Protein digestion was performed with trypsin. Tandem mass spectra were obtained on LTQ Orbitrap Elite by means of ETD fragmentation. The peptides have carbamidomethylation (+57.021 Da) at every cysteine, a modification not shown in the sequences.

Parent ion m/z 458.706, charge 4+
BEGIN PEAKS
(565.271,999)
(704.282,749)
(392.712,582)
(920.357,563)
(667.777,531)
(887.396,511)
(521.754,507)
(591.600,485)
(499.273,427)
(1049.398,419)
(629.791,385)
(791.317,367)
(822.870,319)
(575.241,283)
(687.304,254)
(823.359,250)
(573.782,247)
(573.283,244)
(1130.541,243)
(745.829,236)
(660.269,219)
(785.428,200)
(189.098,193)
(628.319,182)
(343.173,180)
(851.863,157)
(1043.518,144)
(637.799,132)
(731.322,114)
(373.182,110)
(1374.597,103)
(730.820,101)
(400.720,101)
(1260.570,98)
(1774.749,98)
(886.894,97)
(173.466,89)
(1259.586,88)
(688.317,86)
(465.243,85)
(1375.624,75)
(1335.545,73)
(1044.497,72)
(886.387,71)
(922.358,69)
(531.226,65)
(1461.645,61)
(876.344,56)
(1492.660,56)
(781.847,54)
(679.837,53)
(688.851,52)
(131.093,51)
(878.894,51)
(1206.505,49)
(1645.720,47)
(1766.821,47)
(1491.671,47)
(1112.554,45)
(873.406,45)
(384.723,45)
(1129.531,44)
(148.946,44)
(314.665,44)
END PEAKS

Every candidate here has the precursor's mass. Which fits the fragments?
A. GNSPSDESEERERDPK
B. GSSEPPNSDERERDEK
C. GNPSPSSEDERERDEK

It's A: GNSPSDESEERERDPK.

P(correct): 0.99
Peak annotations: 131.093: z1, 189.098: c2, 314.665: z5^2+, 343.173: z3, 373.182: c4, 392.712: z6^2+, 499.273: z4, 521.754: z8^2+, 565.271: z9^2+, 575.241: c6, 628.319: z5, 629.791: z10^2+, 667.777: c12^2+, 687.304: z11^2+, 704.282: c7, 730.820: z12^2+, 731.322: z12^2+ isotope, 745.829: c13^2+, 785.428: z6+1, 791.317: c8, 822.870: z14^2+, 851.863: c15^2+, 920.357: c9, 1049.398: c10, 1129.531: z9, 1130.541: z9+1, 1259.586: z10+1, 1461.645: z12+1, 1645.720: z14+1